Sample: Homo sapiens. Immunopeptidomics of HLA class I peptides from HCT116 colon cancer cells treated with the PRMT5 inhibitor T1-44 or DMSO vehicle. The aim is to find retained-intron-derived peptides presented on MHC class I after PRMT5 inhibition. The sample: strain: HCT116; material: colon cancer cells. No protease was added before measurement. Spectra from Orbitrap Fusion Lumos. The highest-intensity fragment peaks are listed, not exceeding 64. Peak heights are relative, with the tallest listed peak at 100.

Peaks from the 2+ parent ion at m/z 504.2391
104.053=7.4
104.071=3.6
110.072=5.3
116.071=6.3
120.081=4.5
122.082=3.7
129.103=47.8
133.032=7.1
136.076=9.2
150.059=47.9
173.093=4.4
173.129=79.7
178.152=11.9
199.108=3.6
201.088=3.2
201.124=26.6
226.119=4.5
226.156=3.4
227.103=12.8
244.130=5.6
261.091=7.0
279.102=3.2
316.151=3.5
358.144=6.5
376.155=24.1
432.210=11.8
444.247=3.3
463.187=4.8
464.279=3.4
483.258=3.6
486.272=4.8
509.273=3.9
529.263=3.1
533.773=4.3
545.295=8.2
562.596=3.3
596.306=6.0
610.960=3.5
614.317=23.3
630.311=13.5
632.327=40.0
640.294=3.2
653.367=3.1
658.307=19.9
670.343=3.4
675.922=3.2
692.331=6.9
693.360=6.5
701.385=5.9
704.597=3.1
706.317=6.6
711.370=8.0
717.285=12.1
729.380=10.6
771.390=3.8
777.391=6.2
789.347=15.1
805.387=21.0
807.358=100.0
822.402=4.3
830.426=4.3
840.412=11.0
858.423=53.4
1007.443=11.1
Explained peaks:
y1	150.06
y2	279.10
y3	376.16
y4	463.19
y6	692.33
y7	807.36
b2	201.12
b3	316.15
b4	444.25
b5	545.30
b6	632.33
b7	729.38
b8	858.42
y2-H2O	261.09
y3-H2O	358.14
y7-H2O	789.35
b6-H2O	614.32
b7-H2O	711.37
b8-H2O	840.41
a2	173.13
a7	701.39
a8	830.43
internal-PE-CO	199.11
internal-PE	227.10
internal-DK	244.13
internal-DKTS	432.21
immonium M	104.05
Candidates, best first: {"SLDKTSPEM": 0.99}
Mass error: -0.5 ppm
Backbone bonds with an ion: 7 of 8
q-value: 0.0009
From protein: Telomere-associated protein RIF1 (RIF1, Q5UIP0)
Observed mass: 1006.464 Da
Order not fixed by the main ion series: S1-L2